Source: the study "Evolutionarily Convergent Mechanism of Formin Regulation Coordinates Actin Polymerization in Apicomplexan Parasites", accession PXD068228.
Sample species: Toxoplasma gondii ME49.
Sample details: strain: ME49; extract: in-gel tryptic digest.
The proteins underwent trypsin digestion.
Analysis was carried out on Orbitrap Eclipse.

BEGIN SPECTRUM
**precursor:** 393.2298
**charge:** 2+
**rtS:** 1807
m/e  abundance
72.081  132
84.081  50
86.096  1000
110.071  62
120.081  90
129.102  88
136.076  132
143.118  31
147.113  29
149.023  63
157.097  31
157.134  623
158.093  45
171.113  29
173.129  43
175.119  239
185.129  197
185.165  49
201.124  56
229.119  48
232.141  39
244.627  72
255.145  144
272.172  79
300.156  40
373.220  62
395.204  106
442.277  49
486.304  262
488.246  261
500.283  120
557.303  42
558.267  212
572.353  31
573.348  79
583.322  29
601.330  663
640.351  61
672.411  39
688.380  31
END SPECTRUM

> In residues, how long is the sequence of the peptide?
Residues: 7.

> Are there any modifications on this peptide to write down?
No, none.

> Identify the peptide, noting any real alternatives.
ALDITPR
Confidence in the match: 99%

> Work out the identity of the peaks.
| m/z | ion |
|---|---|
| 86.096 | immonium L/I |
| 157.134 | a2 |
| 158.093 | y1-17 |
| 175.119 | y1 |
| 185.129 | b2 |
| 201.124 | internal-LD-28 |
| 229.119 | internal-LD |
| 255.145 | y2-17 |
| 272.172 | y2 |
| 300.156 | b3 |
| 373.220 | y3 |
| 486.304 | y4 |
| 583.322 | y5-18 |
| 601.330 | y5 |

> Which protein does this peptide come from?
Transmembrane protein (TGME49_313440, A0A125YI56), residues 270 to 276.

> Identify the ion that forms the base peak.
m/z 86.096 represents immonium L/I, namely the immonium ion of leucine or isoleucine.